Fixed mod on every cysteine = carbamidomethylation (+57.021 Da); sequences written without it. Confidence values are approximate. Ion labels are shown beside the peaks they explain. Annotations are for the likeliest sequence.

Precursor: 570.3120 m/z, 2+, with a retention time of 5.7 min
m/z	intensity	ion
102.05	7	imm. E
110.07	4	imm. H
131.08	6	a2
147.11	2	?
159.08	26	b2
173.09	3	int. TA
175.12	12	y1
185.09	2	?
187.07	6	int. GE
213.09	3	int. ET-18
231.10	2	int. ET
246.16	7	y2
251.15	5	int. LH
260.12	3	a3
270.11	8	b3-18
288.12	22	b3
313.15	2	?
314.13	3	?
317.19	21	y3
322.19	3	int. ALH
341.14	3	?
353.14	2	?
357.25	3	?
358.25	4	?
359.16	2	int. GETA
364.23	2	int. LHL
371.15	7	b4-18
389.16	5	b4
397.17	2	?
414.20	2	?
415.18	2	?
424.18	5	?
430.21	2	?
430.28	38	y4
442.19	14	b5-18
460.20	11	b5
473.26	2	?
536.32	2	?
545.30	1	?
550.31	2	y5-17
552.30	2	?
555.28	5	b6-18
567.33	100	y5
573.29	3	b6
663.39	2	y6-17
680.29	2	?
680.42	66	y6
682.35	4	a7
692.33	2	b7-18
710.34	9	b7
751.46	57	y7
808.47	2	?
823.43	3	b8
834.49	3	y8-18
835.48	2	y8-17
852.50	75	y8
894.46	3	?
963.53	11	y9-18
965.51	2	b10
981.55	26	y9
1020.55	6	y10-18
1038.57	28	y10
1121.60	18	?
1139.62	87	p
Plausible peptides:
1. TGETALHLAAR	99%
Modified residues: none | Monoisotopic mass: 1138.6095 Da | Precursor error: -0.0 ppm | Matched intensity: 92% | Bonds covered: 10 of 10 | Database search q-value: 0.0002 | Stretches of unproven order: none

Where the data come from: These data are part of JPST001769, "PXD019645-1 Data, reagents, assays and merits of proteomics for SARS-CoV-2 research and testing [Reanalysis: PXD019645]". Protease used: trypsin. MS used: Orbitrap Fusion Lumos.